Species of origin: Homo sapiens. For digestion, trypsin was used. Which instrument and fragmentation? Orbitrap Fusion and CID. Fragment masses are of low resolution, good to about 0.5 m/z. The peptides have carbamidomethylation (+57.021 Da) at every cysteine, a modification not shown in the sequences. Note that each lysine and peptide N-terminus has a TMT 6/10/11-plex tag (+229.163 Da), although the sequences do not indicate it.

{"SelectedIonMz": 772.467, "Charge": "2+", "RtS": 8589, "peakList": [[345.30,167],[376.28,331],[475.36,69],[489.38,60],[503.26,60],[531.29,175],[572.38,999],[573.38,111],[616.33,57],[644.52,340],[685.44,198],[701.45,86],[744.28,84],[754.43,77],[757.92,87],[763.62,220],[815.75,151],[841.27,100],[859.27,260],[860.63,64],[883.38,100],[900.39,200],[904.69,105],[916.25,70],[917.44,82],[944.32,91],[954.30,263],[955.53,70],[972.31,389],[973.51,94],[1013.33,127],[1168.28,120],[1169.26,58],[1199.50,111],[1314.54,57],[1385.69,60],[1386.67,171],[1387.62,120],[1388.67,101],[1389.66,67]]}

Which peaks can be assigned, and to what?
b1 (345.30); y1 (376.28); y2 (475.36); a2 (503.26); b2 (531.29); y3 (572.38); y3 isotope (573.38); a3 (616.33); b3 (644.52); y4 (685.44); a4 (744.28); precursor-H2O++ (763.62); b5-H2O (841.27); b5 (859.27); y6-NH3 (883.38); y6 (900.39); b6-H2O (954.30); b6 (972.31); b6 isotope (973.51); y7 (1013.33); y8 (1199.50)

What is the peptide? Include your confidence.
DWLQSLPVK, very high, 99%

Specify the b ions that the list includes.
b1, b2, b3, b5 and b6.

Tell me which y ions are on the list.
y1, y2, y3, y4, y6, y7 and y8.

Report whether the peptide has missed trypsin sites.
No missed cleavages.

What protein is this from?
Leucine-rich repeat transmembrane protein FLRT3 (FLRT3, Q9NZU0), residues 318 to 326.